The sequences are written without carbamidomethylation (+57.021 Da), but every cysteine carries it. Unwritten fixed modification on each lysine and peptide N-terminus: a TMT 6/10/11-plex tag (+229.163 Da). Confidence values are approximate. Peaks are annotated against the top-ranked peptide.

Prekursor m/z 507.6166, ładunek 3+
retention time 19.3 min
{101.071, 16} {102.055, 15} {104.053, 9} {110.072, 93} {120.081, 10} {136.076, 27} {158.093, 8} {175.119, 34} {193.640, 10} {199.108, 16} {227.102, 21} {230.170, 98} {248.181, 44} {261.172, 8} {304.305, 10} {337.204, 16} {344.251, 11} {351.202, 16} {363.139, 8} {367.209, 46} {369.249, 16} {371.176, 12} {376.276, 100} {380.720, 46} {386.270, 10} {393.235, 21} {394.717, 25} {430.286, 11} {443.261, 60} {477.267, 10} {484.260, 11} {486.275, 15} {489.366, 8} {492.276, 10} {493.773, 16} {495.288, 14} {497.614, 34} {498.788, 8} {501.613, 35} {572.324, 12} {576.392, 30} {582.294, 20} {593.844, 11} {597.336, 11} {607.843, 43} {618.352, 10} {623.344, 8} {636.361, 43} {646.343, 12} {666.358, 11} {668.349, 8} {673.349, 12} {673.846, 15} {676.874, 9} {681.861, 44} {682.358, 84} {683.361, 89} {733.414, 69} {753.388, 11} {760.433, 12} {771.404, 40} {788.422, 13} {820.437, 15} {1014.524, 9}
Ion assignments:
376.276	y1
230.170	tag ion
733.414	y4
367.209	y4^2
636.361	y3
771.404	b5-17
501.613	p-18^3
394.717	b5^2
351.202	b4^2
102.055	E immonium
820.437	y5
788.422	b5
760.433	a5
597.336	b3-17
386.270	b1
618.352	y3-18
193.640	b1^2
1014.524	b7
104.053	M immonium
Match: RPMSSPEMK
Confidence: 99%
Could also be: none found
Matched intensity: 36%
Backbone bonds with an ion: 6 of 8
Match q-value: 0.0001
Measured neutral mass: 1519.828 Da

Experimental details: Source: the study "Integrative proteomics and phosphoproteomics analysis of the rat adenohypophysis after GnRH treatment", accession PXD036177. Origin (species): Rattus norvegicus. Experimental condition: material: adenohypophysis; multiplexed conditions: negative control and GnRH (gonadorelin) treated. Enzyme used for proteolysis: trypsin. Spectra were recorded on Q Exactive HF using HCD fragmentation.